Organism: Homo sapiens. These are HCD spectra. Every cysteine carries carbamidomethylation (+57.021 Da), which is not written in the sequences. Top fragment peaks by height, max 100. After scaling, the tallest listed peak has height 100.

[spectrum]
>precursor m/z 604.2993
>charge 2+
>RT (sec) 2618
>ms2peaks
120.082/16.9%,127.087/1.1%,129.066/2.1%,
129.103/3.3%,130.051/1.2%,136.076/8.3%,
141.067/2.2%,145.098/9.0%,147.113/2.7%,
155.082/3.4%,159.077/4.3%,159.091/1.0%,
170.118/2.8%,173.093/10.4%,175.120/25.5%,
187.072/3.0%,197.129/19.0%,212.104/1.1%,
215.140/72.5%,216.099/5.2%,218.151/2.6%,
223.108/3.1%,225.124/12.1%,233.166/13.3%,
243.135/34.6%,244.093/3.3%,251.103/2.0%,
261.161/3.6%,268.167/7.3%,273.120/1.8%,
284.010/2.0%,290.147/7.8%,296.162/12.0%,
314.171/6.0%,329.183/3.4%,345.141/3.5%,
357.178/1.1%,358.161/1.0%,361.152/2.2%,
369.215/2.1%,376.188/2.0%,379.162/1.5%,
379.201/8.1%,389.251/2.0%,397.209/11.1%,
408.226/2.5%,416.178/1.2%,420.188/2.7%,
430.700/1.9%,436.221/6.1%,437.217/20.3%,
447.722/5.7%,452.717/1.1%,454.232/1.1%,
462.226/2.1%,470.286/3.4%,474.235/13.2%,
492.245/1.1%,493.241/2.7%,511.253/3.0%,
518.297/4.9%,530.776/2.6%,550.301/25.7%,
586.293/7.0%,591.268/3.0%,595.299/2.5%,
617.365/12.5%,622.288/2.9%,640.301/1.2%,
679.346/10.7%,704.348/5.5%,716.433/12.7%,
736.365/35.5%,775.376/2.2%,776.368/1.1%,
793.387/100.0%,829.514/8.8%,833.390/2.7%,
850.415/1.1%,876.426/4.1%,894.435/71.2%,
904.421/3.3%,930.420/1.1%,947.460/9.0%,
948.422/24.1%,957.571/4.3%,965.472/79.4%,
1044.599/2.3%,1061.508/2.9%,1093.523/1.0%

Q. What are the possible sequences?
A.
* ELATGGELFDR, probability 0.99

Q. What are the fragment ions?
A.
  175.120 y1
  290.147 y2
  437.217 y3
  550.301 y4
  679.346 y5
  736.365 y6
  793.387 y7
  894.435 y8
  447.722 y8^2
  965.472 y9
  243.135 b2
  314.171 b3
  273.120 y2-17
  420.188 y3-17
  775.376 y7-18
  776.368 y7-17
  876.426 y8-18
  947.460 y9-18
  474.235 y9-18^2
  530.776 y10-18^2
  225.124 b2-18
  296.162 b3-18
  397.209 b4-18
  454.232 b5-18
  511.253 b6-18
  640.301 b7-18
  215.140 a2
  595.299 parent-18^2
  141.067 TG-18 internal
  145.098 AT-28 internal
  155.082 AT-18 internal
  159.077 TG internal
  173.093 AT internal
  187.072 GE internal
  216.099 TGG internal
  233.166 LF-28 internal
  244.093 GGE internal
  261.161 LF internal
  345.141 TGGE internal
  357.178 GGEL internal
  376.188 LFD internal
  120.082 F immonium

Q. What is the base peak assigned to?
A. The identity of the m/z 793.387 peak is y7: the last 7 residues (GGELFDR), charge 1+.

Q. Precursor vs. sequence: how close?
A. The theoretical m/z is 604.3013, which gives an error of -3.3 ppm.

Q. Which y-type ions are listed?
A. y1, y2, y3, y4, y5, y6, y7, y8 and y9.